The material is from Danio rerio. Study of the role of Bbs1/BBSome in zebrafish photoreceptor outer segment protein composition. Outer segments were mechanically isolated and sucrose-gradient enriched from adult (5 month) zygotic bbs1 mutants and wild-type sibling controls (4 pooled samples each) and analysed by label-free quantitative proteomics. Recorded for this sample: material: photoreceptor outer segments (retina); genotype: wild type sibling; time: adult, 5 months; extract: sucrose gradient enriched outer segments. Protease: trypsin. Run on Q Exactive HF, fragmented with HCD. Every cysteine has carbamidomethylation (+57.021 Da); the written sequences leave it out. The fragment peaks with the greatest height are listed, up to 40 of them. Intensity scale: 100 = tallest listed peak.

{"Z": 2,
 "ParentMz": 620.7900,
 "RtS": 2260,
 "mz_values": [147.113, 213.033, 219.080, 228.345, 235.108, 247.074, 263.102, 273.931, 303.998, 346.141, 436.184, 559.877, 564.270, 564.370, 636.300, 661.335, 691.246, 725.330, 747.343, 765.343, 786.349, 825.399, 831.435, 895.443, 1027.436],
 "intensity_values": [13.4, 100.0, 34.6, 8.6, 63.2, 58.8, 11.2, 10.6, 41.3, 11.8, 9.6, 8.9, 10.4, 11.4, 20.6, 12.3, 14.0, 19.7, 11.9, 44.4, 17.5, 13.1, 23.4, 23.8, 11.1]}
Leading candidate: DMVAVM[Oxidation]M[Oxidation]AVNK
Reliability: strong
Next best: none
Modified residues: oxidation on M6 and oxidation on M7 | Molecular formula: C50H89N13O17S3 | Error: -0.6 ppm | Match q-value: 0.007 | Protein match: Phosphodiesterase (pde6a, Q800E7) | Protein positions: 188-198 | Protein's organism: Danio rerio | Neutral mass: 1239.565 Da | Order not fixed by the main ion series: D1-M2, A4-V5, M6-N10
Fragment assignments: y1 (147.113), a2 (219.080), b2 (247.074), b3 (346.141), y6-CH4SO (661.335), y6 (725.330), y8-CH4SO (831.435), y8 (895.443)